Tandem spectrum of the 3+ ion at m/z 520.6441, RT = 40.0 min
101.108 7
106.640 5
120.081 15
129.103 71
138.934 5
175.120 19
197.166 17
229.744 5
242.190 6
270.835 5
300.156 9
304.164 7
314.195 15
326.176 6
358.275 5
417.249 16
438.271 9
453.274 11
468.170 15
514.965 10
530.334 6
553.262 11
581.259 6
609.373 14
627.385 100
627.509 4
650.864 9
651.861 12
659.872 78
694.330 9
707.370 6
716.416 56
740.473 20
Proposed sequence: KISAVADLLPILER with a sodium ion in place of a proton (+21.982 Da); the site is not settled, probability 90%
Source protein: Chaperonin GroEL (groEL, A0A1M6E6S5)
Location: 225-238
Matched peaks:
a1: 101.108
y1: 175.120
b2: 242.190
y2: 304.164
y5^2: 314.195
y3: 417.249
int(PILE): 453.274
prec-NH3^3: 514.965
y4: 530.334
y5-H2O: 609.373
y5: 627.385
y12-H2O^2: 650.864
y12^2: 659.872
b7: 707.370
y13^2: 716.416
y6: 740.473

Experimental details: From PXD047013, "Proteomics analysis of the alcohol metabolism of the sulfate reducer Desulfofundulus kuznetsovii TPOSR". Species of origin: Desulfofundulus sp. TPOSR. Cell pellets sonicated in Tris-HCl, reduced (DTT), denatured (urea), alkylated (acrylamide), protein aggregation capture on magnetic beads, trypsin digestion, C8 cleanup; nanoLC C18 50 min gradient, Orbitrap Exploris 480 MS/MS, label-free quantification. Conditions of this sample: strain: TPOSR (DSM 110707); genome: GCF_011393055.1; material: cells; treatment: lactate (20 mM) as electron donor; time: mid-exponential phase. The protease here was trypsin. Fragmentation was carried out by HCD, with Orbitrap Exploris 480 as the instrument.